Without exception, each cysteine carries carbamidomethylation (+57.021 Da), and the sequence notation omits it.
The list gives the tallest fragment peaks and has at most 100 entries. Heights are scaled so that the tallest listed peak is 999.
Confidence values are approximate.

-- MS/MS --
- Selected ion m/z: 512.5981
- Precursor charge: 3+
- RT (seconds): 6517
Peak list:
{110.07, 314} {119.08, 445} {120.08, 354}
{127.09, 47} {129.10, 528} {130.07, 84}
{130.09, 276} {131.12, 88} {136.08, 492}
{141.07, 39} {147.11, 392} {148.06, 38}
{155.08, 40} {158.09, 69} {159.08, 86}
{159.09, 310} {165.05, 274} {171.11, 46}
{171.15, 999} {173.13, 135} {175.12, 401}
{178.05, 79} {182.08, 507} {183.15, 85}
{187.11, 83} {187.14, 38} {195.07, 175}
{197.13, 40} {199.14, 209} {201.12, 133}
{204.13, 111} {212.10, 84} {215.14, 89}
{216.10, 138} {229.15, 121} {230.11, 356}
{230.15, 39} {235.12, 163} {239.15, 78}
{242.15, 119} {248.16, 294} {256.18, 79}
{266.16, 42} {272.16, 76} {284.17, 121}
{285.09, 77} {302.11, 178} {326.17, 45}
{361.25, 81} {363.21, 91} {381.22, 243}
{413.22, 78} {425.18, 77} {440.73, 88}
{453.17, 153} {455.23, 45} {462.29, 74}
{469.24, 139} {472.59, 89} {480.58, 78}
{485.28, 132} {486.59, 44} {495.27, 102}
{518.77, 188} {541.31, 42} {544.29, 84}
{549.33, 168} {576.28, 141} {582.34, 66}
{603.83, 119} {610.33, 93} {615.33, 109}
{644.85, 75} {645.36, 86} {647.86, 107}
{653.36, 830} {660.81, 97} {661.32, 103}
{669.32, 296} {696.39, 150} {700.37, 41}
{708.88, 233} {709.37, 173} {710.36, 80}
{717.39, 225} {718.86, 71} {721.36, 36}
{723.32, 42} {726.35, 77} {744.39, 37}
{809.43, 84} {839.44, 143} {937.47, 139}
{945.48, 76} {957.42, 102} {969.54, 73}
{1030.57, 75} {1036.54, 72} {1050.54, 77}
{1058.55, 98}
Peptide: VVWDVGHQAYPHK (confidence 99%)
Molecular formula: C72H102N20O18
Calculated monoisotopic mass: 1534.7681 Da
Matched intensity: 37%
Order not shown by the fragments: H7-Q8
Ions assigned:
ion	m/z
y1	147.11
y2	284.17
y3	381.22
y4	544.29
y5	615.33
y7^2	440.73
y8	937.47
y8^2	469.24
y9	1036.54
y9^2	518.77
y10^2	576.28
y11^2	669.32
y12^2	718.86
b2	199.14
y1-H2O	129.10
y1-NH3	130.09
y2-H2O	266.16
y3-H2O	363.21
y6-NH3	726.35
y11-NH3^2	660.81
a2	171.15
imm(H)	110.07
imm(Y)	136.08
imm(W)	159.09
y11-NH3^2 M+1	661.32
Looks chimeric with: TQVRPEQFSTLTK/3 at m/z 512.28, with b2 230.11, y2 248.16, y3 361.25, y4 462.29, b4 485.28, y5 549.33, b5 582.34, y6 696.39, b7 839.44, y9 1050.54

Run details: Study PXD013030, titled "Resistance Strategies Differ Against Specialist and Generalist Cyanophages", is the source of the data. The sample: organism: Synechococcus; treatment: cyanophage infection. The peptides come from proteins digested with trypsin. Instrument used: Q Exactive. Fragmentation used: HCD.